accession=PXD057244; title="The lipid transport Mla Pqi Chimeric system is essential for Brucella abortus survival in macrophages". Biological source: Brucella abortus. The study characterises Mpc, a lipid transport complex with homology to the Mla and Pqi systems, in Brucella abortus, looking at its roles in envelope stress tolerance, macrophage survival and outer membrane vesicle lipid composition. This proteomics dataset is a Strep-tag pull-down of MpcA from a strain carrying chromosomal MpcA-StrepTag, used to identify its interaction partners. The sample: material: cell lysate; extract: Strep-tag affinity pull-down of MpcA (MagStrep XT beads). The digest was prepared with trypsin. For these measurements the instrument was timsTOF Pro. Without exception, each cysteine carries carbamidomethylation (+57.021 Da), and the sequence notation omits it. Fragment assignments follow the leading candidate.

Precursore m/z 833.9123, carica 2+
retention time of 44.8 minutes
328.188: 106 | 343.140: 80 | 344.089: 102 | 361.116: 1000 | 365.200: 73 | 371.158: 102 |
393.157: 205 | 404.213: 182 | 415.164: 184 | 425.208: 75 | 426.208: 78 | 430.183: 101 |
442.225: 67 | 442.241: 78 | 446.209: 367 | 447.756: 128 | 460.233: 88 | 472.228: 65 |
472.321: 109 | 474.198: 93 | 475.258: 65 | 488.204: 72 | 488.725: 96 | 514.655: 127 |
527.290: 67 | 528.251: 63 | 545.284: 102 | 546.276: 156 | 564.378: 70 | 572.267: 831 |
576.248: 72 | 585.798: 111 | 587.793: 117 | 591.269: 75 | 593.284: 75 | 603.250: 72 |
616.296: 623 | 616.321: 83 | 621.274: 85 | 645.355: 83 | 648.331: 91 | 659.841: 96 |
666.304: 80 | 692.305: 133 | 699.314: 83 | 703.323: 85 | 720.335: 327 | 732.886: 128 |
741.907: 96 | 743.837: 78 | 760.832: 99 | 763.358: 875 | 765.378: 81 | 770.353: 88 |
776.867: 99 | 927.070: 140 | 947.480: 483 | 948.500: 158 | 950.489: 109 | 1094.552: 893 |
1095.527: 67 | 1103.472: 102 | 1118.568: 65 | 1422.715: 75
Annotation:
  404.213 y3+ +EQK
  616.296 y5+ +PD
  763.358 y6+ +F
  947.480 y8+ +IA
  1094.552 y9+ +F
  361.116 b3+ +MND
  474.198 b4+ +L
  720.335 b6+ +VF
  344.089 b3-NH3+
  446.209 a4+
  328.188 int DLV
  442.225 int NDLV
Peptide candidates:
1. MNDLVFIAFPDEQK: 99%
Formula: C76H115N17O23S; Backbone bonds with an ion: 7 of 13; Protein: DUF1269 domain-containing protein (BruAb2_0845, Q577E7); Protein positions: 1-14; Taxon: Brucella abortus; Precursor neutral mass: 1665.810 Da